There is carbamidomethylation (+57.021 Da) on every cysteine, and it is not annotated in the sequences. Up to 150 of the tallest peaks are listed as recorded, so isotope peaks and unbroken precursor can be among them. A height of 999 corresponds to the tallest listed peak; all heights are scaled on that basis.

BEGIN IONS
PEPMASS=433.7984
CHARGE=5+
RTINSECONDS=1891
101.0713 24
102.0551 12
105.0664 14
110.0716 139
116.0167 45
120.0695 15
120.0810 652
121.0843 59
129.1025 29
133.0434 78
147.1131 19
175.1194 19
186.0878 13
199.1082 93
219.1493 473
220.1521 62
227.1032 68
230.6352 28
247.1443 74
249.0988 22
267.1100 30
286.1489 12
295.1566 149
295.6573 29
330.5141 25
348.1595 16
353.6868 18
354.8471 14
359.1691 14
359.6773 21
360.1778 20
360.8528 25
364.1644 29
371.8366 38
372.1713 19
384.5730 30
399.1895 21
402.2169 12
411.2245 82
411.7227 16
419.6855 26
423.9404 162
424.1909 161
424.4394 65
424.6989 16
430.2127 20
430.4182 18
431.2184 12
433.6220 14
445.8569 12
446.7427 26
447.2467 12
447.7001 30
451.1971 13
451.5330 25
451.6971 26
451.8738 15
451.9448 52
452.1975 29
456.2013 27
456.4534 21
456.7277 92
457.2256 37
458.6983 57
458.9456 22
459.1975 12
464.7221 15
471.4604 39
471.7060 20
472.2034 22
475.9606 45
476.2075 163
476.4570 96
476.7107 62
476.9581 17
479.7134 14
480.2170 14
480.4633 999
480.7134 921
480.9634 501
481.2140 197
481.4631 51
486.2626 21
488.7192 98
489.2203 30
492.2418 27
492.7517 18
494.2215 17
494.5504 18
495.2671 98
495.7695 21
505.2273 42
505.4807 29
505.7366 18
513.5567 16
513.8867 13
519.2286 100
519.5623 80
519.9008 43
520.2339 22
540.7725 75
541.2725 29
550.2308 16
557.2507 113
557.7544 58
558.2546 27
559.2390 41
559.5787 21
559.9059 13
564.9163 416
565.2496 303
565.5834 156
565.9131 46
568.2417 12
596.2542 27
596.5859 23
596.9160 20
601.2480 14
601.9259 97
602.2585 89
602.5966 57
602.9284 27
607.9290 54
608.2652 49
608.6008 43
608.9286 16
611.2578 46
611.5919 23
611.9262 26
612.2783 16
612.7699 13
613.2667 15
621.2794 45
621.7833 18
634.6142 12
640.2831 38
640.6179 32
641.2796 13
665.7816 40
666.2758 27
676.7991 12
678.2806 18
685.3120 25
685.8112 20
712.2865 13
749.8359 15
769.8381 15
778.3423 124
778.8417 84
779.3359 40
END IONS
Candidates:
1) FVPEHGEQQHEEEERER | very high
Calculated monoisotopic mass: 2163.9570 Da | Error: -0.6 ppm | Explained intensity: 40% | Backbone bonds with an ion: 13 of 16 | Measured neutral mass: 2163.956 Da | Residues whose order the peaks leave open: F1-V2, R15-E16
Fragment matches: imm(Q) at 101.0713 | imm(E) at 102.0551 | imm(H) at 110.0716 | imm(F) at 120.0810 | imm(F) isotope at 121.0843 | y_1+ at 175.1194 | a_2+ at 219.1493 | a_2+ isotope at 220.1521 | y_3++ at 230.6352 | b_2+ at 247.1443 | y_2-H2O+ at 286.1489 | y_4++ at 295.1566 | y_4++ isotope at 295.6573 | y_5++ at 359.6773 | internal PEH at 364.1644 | y_8+++ at 371.8366 | y_8+++ isotope at 372.1713 | y_15^5 at 384.5730 | y_7-H2O++ at 479.7134 | y_7-H2O++ isotope at 480.2170 | y_7++ at 488.7192 | y_7++ isotope at 489.2203 | y_12+++ at 519.2286 | y_12+++ isotope at 519.5623 | y_12+++ 2nd isotope at 519.9008 | y_12+++ 3rd isotope at 520.2339 | y_8++ at 557.2507 | y_8++ isotope at 557.7544 | y_8++ 2nd isotope at 558.2546 | y_13+++ at 564.9163 | y_13+++ isotope at 565.2496 | y_13+++ 2nd isotope at 565.5834 | y_13+++ 3rd isotope at 565.9131 | y_14+++ at 607.9290 | y_14+++ isotope at 608.2652 | y_14+++ 2nd isotope at 608.6008 | y_9-H2O++ at 612.2783 | y_9-NH3++ at 612.7699 | y_9-NH3++ isotope at 613.2667 | y_9++ at 621.2794 | y_9++ isotope at 621.7833 | y_15+++ at 640.2831 | y_15+++ isotope at 640.6179 | y_10-NH3++ at 676.7991 | internal PEHGEQ at 678.2806 | y_10++ at 685.3120 | y_10++ isotope at 685.8112 | y_11++ at 749.8359 | y_12++ at 778.3423 | y_12++ isotope at 778.8417

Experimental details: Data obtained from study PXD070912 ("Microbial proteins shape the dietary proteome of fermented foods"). Proteolysis was carried out with trypsin. The measurements used Orbitrap Exploris 480 as the mass spectrometer and HCD for fragmentation.